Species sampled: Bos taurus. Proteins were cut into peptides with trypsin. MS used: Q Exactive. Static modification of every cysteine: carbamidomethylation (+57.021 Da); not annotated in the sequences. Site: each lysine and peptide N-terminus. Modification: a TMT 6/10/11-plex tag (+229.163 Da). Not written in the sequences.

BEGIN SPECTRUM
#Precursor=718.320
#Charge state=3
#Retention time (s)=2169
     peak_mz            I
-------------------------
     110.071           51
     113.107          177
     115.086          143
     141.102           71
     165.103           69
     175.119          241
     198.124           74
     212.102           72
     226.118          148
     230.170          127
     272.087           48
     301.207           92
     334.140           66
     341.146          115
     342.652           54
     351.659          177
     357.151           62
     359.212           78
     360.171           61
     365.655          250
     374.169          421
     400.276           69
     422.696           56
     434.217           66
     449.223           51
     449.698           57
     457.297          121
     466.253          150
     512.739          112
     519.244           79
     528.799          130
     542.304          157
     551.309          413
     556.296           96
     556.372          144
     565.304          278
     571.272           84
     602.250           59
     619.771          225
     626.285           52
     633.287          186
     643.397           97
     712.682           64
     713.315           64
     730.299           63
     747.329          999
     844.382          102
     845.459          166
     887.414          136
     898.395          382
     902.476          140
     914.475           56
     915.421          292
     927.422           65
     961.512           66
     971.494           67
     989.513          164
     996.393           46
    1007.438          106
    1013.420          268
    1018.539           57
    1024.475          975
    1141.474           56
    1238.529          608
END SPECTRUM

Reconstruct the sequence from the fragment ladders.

Since the precursor at m/z 718.320 has charge 3+, its neutral mass is 2151.938 Da.

Start at 19.018 (water plus a proton) and follow the y series from the C-terminus:
y1 175.119: +156.101 = R
y? 466.253: +291.134 = a gap that fits Q + Y (order open)
y? 626.285: +160.032 = C(+57.02)
y? 713.315: +87.030 = S
y? 898.395: +185.080 = a gap that fits A + N, or G + Q (order open)
y? 1013.420: +115.025 = a mass that would fit D
y? 1141.474: +128.054 = Q
y? 1238.529: +97.055 = P
Gap between the last y ion and the whole peptide (MH+): 914.42 = a stretch that the mass alone does not identify

With a proton (1.007) as the starting point, the b ladder from the N-terminus reads:
b1 359.212: +358.205 = E with the terminal +229.16
b2 519.244: +160.032 = C(+57.02)
b3 633.287: +114.043 = N
b4 747.329: +114.042 = N
b5 844.382: +97.053 = P
b6 915.421: +71.039 = A

Result: ECNNPAPQ{115.025}{185.080}SC{291.134}R, incomplete where a mass is shown.

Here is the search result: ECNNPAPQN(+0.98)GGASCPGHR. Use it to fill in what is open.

115.025 = N(+0.98) (calculated 115.027)
185.080 = GGA (calculated 185.080)
291.134 = PGH (calculated 291.133)
Calculated mass 2151.938 Da; observed 2151.938 Da.

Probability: 0.99
Interpreted peaks:
175.119 → y1
466.253 → y4
626.285 → y5
713.315 → y6
898.395 → y9
449.698 → y9^2
1013.420 → y10
1141.474 → y11
1238.529 → y12
619.771 → y12^2
359.212 → b1
519.244 → b2
633.287 → b3
747.329 → b4
844.382 → b5
915.421 → b6
449.223 → y4-NH3
996.393 → y10-NH3
730.299 → b4-NH3
341.146 → internal PQN(+0.98)
110.071 → H immonium
230.170 → tag ion